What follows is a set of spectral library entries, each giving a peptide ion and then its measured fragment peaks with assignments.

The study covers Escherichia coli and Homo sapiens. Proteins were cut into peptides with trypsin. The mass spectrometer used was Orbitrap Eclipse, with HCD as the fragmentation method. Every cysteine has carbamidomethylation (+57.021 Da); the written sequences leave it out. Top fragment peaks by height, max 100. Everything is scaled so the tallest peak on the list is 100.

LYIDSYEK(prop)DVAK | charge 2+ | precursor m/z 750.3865
110.071 12
120.081 17
129.102 29 [y1-H2O]
130.086 7 [y1-NH3]
136.076 72 [immonium Y]
140.107 22
141.102 9
143.118 26
147.113 23 [y1]
155.082 11
159.076 14
169.097 22
171.113 11
175.119 22
181.546 18
181.556 7
183.113 6
183.149 9
187.071 24
199.181 6
201.123 13 [y2-NH3]
211.144 9
218.150 7 [y2]
221.092 5
223.108 6
226.119 13
227.175 7
228.134 7
229.118 10
240.135 6
244.093 24
244.166 12
245.077 5
249.160 100 [a2]
258.145 8
268.166 7
272.172 6
277.155 66 [b2]
282.181 8
290.150 7
297.156 6
298.140 5 [int IDS-H2O]
299.139 7
300.155 6
312.177 11
316.150 7 [int IDS]
317.219 5 [y3]
318.145 29
327.133 5
331.197 8
334.176 8
388.219 20
397.208 10
403.234 45
431.229 66
432.245 7 [y4]
486.271 5
509.768 14
516.318 20
517.262 18
527.210 6
544.313 24
562.269 19
599.356 8
601.835 7
616.365 13 [y5]
626.336 6
630.344 15
631.802 15
637.301 25
647.358 5
675.353 12
679.290 9
689.314 13
701.382 20
741.400 6
741.886 6
745.407 16 [y6]
746.828 7
801.372 20
811.350 14
814.464 12
868.864 14
901.497 36
902.420 9
908.469 14 [y7]
926.376 21
974.886 10
983.396 36
995.501 34 [y8]
1015.504 6
1039.940 10
1071.599 10
1102.536 5
1110.526 58 [y9]
1128.621 41
1202.655 8
1223.610 50 [y10]
1256.626 7
1386.671 5 [y11]
Confidence: 90%

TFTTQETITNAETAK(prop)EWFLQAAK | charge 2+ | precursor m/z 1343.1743
108.680 6
110.071 6
115.548 6
117.209 6
119.985 6
120.081 17 [immonium F]
124.827 7
125.901 7
129.102 11 [y1-H2O]
140.107 28
147.113 12 [y1]
152.734 8
175.119 9
181.545 100
181.555 54
185.092 24
195.076 11
220.128 8
221.128 20 [a2]
223.742 8
230.113 13 [int TQ]
249.123 33 [b2]
258.108 15 [int QE]
272.171 18
281.891 9
283.993 9
289.187 39 [y3]
299.172 18
313.151 20 [int TTQ-H2O]
313.187 9 [int LQA]
314.172 11 [int K(prop)E]
329.059 9
329.182 15 [int ITN]
330.840 9
331.160 10 [int TTQ]
332.159 20 [b3-H2O]
341.146 19 [int TQE-H2O]
342.130 14
350.171 18 [b3]
359.157 26 [int TQE]
390.044 12
400.219 19 [y4-NH3]
406.608 10
417.246 27 [y4]
433.209 25 [b4-H2O]
442.190 11
460.203 12 [int TTQE]
460.256 11 [int FLQA]
466.169 10
468.245 12
517.228 11
530.331 31 [y5]
543.243 18
561.266 17 [b5-H2O]
677.397 31 [y6]
690.310 18 [b6-H2O]
732.660 11
773.344 20
791.356 19 [b7-H2O]
803.488 12
863.479 30 [y7]
992.519 20 [y8]
1032.551 11
1176.641 22 [y9]
1237.968 12
1247.669 15 [y10]
1311.689 14
1312.212 11
1348.725 39 [y11]
1477.767 33 [y12]
1548.800 21 [y13]
1662.865 19
1763.901 44 [y15]
Confidence: 90%

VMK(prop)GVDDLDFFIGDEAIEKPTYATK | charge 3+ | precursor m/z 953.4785
110.071 7
120.081 48 [immonium F]
129.102 26 [y1-H2O]
130.086 7 [y1-NH3]
136.075 22 [immonium Y]
140.107 100
147.112 11 [y1]
155.118 25
157.097 6 [int GV]
157.133 16
159.091 9
175.119 15
181.543 11
181.553 24
187.144 11
197.129 9
201.123 8 [int DL-CO]
203.121 41 [a2]
215.139 10
216.098 7
226.118 8
229.118 7 [int DL]
231.116 10 [b2]
240.134 12
242.150 22 [int K(prop)G]
248.160 13 [y2]
263.103 8 [int DF]
286.139 8 [int IGD]
288.203 7
313.224 7
316.168 12 [int MK(prop)]
319.197 7 [y3]
341.218 29 [int K(prop)GV]
344.145 7 [int DDL]
357.177 10
373.136 7 [int GDEA]
373.191 7 [int MK(prop)G]
387.151 12 [int GVDD]
415.237 47 [b3]
433.209 7 [int FIGD]
456.245 12 [int K(prop)GVD]
459.172 13 [int DDLD]
472.259 14 [b4]
515.258 10
561.306 9
571.272 8
571.328 9 [b5]
606.237 7
615.263 10
643.259 6
662.350 8 [y6-H2O]
680.362 67 [y6]
753.310 7
762.330 13
768.401 8 [y14 2+]
775.388 10
799.382 10
801.384 7 [b7]
808.457 24 [y7]
839.437 10
840.422 15
841.937 10 [y15 2+]
876.773 14 [y23 3+]
877.109 30 [y23 3+ isotope]
915.469 15 [y16 2+]
921.120 8
937.499 22 [y8]
939.114 7
946.450 18
972.980 8 [y17 2+]
999.464 8
1000.460 9
1022.479 7
1029.507 11
1030.029 10
1050.582 16 [y9]
1057.457 10
1062.836 6
1087.038 9 [y19 2+]
1093.516 7
1100.531 7
1107.542 10
1108.045 21
1121.618 24 [y10]
1144.555 28 [y20 2+]
1192.580 8
1194.578 12
1207.600 12
1219.085 26
1222.599 31 [y22 2+]
1250.659 13 [y11]
1300.618 11
1304.657 10
1314.646 8 [y23 2+]
1365.683 16 [y12]
1404.702 7 [y13-H2O]
1407.681 11
1422.711 77 [y13]
1535.796 30 [y14]
1682.859 14 [y15]
Confidence: 90%